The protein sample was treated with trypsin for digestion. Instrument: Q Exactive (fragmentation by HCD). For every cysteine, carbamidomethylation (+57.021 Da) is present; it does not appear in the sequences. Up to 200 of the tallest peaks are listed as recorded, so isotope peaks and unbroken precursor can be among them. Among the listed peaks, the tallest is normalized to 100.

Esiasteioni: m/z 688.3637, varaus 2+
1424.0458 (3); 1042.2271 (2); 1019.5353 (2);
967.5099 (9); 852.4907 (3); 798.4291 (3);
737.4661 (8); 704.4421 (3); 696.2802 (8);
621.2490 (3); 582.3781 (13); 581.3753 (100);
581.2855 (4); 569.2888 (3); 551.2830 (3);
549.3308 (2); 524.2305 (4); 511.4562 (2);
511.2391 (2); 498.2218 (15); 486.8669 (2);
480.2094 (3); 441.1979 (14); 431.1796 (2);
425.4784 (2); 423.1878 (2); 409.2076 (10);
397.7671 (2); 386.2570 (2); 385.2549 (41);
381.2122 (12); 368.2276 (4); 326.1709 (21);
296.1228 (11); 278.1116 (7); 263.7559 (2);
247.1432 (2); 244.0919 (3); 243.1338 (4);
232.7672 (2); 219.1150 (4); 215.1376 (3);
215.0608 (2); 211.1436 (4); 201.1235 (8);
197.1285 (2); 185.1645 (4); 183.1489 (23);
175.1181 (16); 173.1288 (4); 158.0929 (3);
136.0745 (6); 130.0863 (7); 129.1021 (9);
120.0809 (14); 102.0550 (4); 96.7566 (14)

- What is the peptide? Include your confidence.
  {"(-17.03)-QSPIDDGVPVPIR": "99%"}

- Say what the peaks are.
  158.0929 → y1-NH3+
175.1181 → y1+
183.1489 → internal PI-CO
197.1285 → internal VP
211.1436 → internal PI
278.1116 → b3-H2O+
296.1228 → b3+
326.1709 → internal PID
368.2276 → y3-NH3+
381.2122 → a4+
385.2549 → y3+
386.2570 → y3+ iso1
409.2076 → b4+
441.1979 → internal PIDD
524.2305 → b5+
581.3753 → y5+
582.3781 → y5+ iso1
621.2490 → b6-H2O+
696.2802 → b7+
737.4661 → y7+
852.4907 → y8+
967.5099 → y9+

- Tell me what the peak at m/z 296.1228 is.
  Peak at m/z 296.1228, assigned b3+: the first 3 residues (QSP), charge 1+.

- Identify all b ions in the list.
  b3, b4, b5 and b7.

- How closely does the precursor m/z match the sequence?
  Theoretical m/z = 688.3644, thus error = -1.1 ppm.